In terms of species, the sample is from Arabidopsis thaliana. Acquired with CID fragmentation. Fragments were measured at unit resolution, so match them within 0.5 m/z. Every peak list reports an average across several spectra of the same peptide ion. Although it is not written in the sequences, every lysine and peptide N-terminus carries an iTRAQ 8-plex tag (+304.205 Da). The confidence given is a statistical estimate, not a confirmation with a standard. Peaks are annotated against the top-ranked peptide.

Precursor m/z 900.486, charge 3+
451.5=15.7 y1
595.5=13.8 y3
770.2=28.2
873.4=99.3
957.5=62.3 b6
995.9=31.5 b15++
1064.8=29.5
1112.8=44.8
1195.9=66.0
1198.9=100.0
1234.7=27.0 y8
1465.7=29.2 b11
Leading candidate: GDSM[Oxidation]VFPQGLLHFQLNSGK 90%
Mods: oxidation on M4
Theoretical neutral mass: 2698.4362 Da
Share of listed intensity explained: 33%
Bonds covered: 5 of 18